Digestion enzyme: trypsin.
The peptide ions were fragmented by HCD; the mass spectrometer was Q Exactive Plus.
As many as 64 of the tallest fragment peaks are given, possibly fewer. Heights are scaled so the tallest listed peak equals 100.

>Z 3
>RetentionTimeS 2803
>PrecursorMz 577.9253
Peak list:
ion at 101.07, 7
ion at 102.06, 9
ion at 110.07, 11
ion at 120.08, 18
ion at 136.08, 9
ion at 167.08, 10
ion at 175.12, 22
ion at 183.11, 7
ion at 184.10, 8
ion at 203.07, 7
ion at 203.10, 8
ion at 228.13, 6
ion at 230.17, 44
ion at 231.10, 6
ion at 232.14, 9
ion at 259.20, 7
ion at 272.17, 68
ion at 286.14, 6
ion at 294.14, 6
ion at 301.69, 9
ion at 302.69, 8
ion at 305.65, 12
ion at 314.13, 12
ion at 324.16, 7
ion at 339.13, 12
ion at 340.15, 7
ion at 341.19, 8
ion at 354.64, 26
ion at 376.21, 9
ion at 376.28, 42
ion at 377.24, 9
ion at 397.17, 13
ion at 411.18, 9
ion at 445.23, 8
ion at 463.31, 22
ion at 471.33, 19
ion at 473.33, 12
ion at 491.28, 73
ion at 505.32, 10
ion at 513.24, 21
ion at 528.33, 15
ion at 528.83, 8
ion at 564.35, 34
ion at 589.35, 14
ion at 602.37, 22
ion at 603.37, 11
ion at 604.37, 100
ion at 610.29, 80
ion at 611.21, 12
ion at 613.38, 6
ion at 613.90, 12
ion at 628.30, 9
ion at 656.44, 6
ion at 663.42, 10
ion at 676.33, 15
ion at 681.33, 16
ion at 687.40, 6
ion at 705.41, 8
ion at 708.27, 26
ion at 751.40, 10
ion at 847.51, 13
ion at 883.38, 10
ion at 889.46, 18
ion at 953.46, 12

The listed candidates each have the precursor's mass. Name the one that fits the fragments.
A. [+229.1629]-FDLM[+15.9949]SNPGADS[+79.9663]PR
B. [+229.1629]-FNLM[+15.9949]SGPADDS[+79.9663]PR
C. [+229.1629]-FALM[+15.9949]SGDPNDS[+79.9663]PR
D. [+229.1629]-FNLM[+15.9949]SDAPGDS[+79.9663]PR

D, [+229.1629]-FNLM[+15.9949]SDAPGDS[+79.9663]PR.

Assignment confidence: confident
Assigned peaks:
y1	175.12
y2	272.17
y6	708.27
y6^2+	354.64
b2	491.28
b3	604.37
b4	751.40
b6	953.46
y3-H3PO4	341.19
y5-H3PO4	513.24
y6-H3PO4	610.29
y6-H3PO4^2+	305.65
y7-H3PO4	681.33
b4-CH4SO	687.40
b6-CH4SO	889.46
int(SD)	203.07
int(NL)	228.13
Imm-F	120.08
intact tag	230.17